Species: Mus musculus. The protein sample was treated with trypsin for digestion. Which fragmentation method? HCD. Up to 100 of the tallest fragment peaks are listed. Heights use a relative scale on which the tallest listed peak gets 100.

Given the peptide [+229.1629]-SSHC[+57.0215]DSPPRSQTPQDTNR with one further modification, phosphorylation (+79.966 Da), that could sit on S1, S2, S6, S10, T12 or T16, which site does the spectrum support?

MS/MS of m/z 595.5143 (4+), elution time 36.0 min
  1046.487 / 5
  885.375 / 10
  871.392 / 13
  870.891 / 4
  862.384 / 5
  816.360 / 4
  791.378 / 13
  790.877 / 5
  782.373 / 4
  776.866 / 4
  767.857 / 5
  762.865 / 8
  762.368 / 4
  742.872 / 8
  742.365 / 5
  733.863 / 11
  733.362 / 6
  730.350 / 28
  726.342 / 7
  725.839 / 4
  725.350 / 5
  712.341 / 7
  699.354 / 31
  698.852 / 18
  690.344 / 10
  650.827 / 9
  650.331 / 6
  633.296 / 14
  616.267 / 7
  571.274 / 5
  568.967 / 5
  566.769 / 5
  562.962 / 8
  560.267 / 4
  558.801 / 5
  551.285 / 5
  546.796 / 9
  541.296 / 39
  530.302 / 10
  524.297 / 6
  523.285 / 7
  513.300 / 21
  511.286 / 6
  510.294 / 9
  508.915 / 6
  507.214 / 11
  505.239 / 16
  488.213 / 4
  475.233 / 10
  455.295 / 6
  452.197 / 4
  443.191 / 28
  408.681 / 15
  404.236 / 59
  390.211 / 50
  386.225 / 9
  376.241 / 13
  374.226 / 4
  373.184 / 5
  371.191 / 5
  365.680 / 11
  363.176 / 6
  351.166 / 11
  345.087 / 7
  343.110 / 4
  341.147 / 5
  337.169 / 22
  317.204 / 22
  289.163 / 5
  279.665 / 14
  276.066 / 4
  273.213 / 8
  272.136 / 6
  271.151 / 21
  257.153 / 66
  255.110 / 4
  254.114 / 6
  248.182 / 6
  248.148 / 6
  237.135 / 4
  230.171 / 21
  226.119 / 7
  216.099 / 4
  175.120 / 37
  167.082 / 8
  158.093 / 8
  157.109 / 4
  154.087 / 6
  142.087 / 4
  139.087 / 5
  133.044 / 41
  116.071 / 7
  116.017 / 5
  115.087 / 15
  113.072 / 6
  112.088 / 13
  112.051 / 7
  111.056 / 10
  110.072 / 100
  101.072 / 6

S6 is the modified position, so the peptide reads [+229.1629]-SSHC[+57.0215]DS[+79.9663]PPRSQTPQDTNR. Judged by b_3++ at 271.151, b_2 at 404.236 and b_3 at 541.296, the fit is to S6 and not to S2. The site that agrees with y_11++ at 650.331, y_12++ at 698.852 and y_9 at 1046.487 is S6 and not S10. Fits S6, not S1: b_1 at 317.204, b_2 at 404.236 and b_3 at 541.296.

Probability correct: 0.99
Explained peaks:
101.072 → Imm-Q
110.072 → Imm-H
112.088 → Imm-R-NH3
133.044 → Imm-C(cam)
157.109 → y_1-H2O
158.093 → y_1-NH3
175.120 → y_1
216.099 → int(SQ)
226.119 → int(PQ)
230.171 → tag ion
271.151 → b_3++
272.136 → y_2-NH3
276.066 → int(C[+57.0215]D)
289.163 → y_2
317.204 → b_1
341.147 → int(PQD)
351.166 → b_4++
365.680 → y_6++
373.184 → y_3-NH3
376.241 → a_2
386.225 → b_2-H2O
390.211 → y_3
404.236 → b_2
408.681 → b_5++
443.191 → b_6-H3PO4++
488.213 → y_4-NH3
505.239 → y_4
513.300 → a_3
523.285 → b_3-H2O
541.296 → b_3
616.267 → y_5-NH3
633.296 → y_5
650.331 → y_11++
650.827 → y_11++ 13C
690.344 → y_12-NH3++
698.852 → y_12++
712.341 → y_6-H2O
725.839 → b_11-H3PO4++
726.342 → b_11-H3PO4++ 13C
730.350 → y_6
733.362 → y_13-H3PO4++
790.877 → y_14-H3PO4++
816.360 → b_5
870.891 → y_15-H3PO4++
885.375 → b_6-H3PO4
1046.487 → y_9